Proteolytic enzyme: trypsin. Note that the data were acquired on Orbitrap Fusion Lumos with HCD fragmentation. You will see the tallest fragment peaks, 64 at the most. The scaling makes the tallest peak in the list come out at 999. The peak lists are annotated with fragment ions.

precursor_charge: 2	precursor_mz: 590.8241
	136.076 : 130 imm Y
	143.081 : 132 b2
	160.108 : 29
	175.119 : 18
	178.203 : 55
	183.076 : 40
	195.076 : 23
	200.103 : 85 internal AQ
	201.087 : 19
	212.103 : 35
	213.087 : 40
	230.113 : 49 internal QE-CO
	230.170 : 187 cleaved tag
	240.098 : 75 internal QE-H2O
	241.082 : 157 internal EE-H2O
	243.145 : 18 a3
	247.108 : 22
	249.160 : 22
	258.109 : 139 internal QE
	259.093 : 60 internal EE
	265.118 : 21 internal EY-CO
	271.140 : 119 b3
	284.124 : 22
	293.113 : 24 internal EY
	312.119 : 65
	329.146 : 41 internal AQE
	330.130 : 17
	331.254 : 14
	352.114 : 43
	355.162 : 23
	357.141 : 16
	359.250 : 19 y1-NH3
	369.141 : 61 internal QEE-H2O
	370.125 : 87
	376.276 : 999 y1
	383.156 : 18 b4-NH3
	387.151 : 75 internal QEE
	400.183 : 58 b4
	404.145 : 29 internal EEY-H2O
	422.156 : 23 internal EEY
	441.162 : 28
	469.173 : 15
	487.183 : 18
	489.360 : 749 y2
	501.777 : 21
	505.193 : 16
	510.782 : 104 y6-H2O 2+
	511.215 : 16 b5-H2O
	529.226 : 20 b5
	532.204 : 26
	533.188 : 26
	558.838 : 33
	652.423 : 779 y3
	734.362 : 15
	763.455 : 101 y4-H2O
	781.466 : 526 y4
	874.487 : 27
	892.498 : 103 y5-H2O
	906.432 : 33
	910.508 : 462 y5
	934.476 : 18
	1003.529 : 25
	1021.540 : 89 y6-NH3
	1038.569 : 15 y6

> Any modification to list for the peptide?
Yes, this peptide carries a TMT 6/10/11-plex tag on K8.

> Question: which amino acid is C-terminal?
Lysine, i.e. K.

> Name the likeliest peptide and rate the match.
AAQEEYIK(+229.16)
Confidence: 99%

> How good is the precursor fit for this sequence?
Error in ppm: -0.2 (calculated m/z 590.8242).